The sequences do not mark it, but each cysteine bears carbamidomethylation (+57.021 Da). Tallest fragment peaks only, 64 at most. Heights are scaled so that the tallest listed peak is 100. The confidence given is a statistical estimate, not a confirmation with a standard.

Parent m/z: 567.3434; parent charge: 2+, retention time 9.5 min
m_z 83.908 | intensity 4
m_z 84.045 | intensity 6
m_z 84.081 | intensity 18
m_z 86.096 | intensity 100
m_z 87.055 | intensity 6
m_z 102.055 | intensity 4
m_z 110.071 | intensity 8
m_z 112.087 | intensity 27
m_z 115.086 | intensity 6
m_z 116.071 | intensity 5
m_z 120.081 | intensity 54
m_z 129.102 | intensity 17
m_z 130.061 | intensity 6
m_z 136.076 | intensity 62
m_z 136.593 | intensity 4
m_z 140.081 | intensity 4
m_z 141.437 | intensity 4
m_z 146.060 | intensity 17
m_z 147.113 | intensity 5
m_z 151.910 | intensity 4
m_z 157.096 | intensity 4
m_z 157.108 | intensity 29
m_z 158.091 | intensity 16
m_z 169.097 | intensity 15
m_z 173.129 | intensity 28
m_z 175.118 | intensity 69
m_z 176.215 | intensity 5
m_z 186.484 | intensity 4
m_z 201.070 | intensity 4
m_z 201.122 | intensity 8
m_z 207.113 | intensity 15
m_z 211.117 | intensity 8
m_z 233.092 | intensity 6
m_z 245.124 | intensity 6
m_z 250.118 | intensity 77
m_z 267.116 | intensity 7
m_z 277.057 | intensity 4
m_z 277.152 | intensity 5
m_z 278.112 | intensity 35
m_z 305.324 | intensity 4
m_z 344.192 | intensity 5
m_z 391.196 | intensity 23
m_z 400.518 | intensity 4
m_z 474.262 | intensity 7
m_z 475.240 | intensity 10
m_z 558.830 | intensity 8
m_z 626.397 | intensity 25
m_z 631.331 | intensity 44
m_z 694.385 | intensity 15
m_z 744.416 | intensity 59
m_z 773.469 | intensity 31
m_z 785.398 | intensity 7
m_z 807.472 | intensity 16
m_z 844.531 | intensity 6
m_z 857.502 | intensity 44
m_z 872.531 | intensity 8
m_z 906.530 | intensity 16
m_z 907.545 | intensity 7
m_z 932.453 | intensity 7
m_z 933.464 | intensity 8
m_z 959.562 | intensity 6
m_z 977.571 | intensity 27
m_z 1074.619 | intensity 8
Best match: RAVISVFVSR
ID confidence: secure, 99%
Formula: C51H88N16O13; Theoretical neutral mass: 1132.6717 Da; Precursor error: +0.5 ppm; Matched intensity: 43%; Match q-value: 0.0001; Protein match: Transaldolase (tal, P56108); Protein positions: 173-182; Protein's organism: Helicobacter pylori; Precursor neutral mass: 1132.672 Da
Ions assigned:
imm L/I: 86.096
imm R-NH3: 112.087
imm F: 120.081
y1-H2O: 157.108
y1-NH3: 158.091
y1: 175.118
b2-NH3: 211.117
y2-NH3: 245.124
y3-NH3: 344.192
precursor-NH3^2+: 558.830
b6: 626.397
y6: 694.385
b7: 773.469
y7: 807.472
a8: 844.531
b8: 872.531
y8: 906.530
b9: 959.562
y9: 977.571
Another precursor seems to contribute: NYLLGVHYR (2+), giving b2 278.112, b3 391.196, y3 475.240, y5 631.331, y6 744.416

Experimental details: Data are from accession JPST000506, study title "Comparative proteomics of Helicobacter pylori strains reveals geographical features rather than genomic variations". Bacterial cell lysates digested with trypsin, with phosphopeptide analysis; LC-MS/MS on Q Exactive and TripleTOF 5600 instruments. Proteolysis was carried out with trypsin.